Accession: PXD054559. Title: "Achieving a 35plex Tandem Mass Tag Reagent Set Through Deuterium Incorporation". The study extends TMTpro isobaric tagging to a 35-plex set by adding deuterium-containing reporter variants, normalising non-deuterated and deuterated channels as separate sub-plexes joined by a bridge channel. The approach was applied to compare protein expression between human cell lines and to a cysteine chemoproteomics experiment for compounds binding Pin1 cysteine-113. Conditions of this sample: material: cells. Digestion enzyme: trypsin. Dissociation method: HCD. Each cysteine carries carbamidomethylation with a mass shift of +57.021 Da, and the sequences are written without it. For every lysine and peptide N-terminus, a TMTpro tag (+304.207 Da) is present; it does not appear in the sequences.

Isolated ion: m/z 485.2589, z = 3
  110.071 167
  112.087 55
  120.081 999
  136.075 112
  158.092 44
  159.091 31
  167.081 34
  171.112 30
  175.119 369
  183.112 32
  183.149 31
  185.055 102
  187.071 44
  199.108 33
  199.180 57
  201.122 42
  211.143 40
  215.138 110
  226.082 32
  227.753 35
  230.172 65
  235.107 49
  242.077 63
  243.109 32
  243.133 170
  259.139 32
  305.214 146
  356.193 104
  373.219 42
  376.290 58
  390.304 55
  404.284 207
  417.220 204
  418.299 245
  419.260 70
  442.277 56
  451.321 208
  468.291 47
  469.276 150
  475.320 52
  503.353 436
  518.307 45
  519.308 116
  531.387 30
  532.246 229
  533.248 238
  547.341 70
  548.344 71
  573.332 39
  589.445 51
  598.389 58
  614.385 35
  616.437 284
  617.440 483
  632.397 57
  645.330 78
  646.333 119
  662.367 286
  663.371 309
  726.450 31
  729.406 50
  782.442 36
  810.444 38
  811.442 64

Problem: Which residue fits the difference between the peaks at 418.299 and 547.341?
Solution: The gap amounts to 129.042; the matching residue is glutamate (E) at residue mass 129.043.

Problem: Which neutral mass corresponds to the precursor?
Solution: Result 1452.755 Da; calc: (m/z − 1.00728) × 3.

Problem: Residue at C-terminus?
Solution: The residue is arginine (R).

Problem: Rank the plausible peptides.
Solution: LEDFLDNQR
Probability: 0.99

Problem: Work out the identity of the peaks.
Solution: 112.087 = Imm-R-NH3 | 120.081 = Imm-F | 158.092 = y1-NH3 | 175.119 = y1 | 305.214 = whole tag | 390.304 = a1 | 417.220 = y3 | 418.299 = b1 | 532.246 = y4 | 547.341 = b2 | 645.330 = y5 | 662.367 = b3

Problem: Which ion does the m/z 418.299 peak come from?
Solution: The annotation at m/z 418.299 is b1, which stands for the first residue (L), charge 1+.